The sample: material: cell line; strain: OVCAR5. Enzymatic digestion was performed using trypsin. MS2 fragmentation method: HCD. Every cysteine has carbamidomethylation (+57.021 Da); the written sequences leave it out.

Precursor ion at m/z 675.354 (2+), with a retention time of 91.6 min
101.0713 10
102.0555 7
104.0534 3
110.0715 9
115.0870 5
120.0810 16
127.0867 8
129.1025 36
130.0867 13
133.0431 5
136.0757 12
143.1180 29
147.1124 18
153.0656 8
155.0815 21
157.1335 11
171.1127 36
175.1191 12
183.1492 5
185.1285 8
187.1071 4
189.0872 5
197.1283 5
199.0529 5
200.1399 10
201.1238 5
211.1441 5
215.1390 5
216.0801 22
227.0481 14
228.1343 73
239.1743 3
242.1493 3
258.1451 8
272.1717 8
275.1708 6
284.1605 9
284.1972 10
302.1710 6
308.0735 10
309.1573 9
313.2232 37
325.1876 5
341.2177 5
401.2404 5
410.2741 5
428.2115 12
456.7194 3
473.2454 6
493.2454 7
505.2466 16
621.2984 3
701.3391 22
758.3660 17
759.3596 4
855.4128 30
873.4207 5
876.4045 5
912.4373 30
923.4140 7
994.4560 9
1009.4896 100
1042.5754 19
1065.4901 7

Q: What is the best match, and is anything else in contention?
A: LGGLPGPGPMSNPR (confidence 0.99)

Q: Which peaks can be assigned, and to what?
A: 175.1191: y1; 272.1717: y2; 473.2454: y4; 701.3391: y6; 758.3660: y7; 855.4128: y8; 428.2115: y8^2; 912.4373: y9; 456.7194: y9^2; 1009.4896: y10; 505.2466: y10^2; 171.1127: b2; 228.1343: b3; 341.2177: b4; 143.1180: a2; 200.1399: a3; 313.2232: a4; 127.0867: internal PG-CO; 155.0815: internal PG; 183.1492: internal LP-CO; 211.1441: internal LP; 309.1573: internal PGPG; 325.1876: internal GGLP; 104.0534: imm. M